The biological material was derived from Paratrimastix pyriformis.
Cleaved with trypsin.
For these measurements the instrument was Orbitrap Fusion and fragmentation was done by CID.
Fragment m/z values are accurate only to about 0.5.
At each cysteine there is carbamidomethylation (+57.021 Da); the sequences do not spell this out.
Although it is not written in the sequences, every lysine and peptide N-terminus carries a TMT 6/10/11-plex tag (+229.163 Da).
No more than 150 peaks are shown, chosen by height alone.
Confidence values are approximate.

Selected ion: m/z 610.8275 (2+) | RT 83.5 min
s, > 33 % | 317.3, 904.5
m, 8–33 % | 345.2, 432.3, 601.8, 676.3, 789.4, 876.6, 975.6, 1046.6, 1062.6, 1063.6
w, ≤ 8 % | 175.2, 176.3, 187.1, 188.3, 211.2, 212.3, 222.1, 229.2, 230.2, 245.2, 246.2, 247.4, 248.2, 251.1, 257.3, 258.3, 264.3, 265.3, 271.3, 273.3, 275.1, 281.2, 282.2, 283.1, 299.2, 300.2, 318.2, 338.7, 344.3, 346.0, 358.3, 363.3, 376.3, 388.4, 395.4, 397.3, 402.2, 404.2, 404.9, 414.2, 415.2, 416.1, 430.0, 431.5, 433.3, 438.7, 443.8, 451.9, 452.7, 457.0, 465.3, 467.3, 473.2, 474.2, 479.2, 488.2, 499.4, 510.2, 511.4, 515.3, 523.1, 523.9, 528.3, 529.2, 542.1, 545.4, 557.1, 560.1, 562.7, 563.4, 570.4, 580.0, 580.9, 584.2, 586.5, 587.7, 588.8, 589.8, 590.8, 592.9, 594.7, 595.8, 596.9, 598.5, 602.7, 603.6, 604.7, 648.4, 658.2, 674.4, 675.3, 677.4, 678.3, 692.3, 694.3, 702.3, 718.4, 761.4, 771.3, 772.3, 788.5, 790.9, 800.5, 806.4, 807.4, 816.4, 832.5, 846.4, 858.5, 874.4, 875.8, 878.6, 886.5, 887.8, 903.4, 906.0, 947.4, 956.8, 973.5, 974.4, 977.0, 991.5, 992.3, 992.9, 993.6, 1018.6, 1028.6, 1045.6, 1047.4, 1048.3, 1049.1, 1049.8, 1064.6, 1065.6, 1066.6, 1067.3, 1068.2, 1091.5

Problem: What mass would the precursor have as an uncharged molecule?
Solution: Applying (m/z − 1.00728) × 2 yields 1219.640 Da.

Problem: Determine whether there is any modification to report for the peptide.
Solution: None to report.

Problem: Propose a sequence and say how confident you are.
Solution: DSPFLDAAR, probability 0.99

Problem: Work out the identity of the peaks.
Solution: 175.2 [y1], 229.2 [y2-NH3], 273.3 [y5++], 300.2 [y3-NH3], 317.3 [y3 or a1], 345.2 [b1], 395.4 [y7++], 404.2 [a2], 415.2 [y4-NH3], 416.1 [y4-NH3 iso1], 432.3 [b2 or y4], 601.8 [precursor-H2O++], 676.3 [b4], 677.4 [b4 iso1], 789.4 [y7 or b5], 876.6 [y8], 904.5 [b6], 975.6 [b7], 1046.6 [b8], 1047.4 [b8 iso1]

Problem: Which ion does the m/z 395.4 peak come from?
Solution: The peak at m/z 395.4 is the ion y7++, which here means the last 7 residues (PFLDAAR), charge 2+.

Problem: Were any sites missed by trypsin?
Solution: None were missed.

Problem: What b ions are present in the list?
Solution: b1, b4, b6, b7 and b8.